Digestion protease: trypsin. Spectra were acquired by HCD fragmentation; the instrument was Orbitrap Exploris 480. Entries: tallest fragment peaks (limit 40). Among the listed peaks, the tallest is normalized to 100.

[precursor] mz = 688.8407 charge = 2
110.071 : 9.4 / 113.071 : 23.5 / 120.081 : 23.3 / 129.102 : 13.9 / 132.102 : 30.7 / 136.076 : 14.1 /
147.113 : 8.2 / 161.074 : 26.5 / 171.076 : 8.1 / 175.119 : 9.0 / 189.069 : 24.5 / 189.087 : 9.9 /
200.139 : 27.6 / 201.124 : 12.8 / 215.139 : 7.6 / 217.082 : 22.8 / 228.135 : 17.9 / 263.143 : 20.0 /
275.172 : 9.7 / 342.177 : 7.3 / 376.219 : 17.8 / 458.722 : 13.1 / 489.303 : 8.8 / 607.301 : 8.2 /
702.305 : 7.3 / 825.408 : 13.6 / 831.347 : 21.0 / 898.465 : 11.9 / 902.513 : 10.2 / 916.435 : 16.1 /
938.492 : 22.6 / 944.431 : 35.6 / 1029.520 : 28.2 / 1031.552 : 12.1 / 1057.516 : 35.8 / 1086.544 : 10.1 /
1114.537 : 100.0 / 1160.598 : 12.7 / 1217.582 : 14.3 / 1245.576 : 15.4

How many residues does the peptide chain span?
12 residues long.

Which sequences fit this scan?
TDEEARELLGML [high, 99%]

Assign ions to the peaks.
1114.537 -> b10, 1057.516 -> b9, 944.431 -> b8, 132.102 -> y1, 1029.520 -> a9, 161.074 -> int(GM-CO), 189.069 -> int(GM), 217.082 -> b2, 831.347 -> b7, 263.143 -> y2, 916.435 -> a8, 1245.576 -> b11, 1217.582 -> a11, 1160.598 -> y10, 1031.552 -> y9, 902.513 -> y8, 1086.544 -> a10, 189.087 -> a2, 702.305 -> b6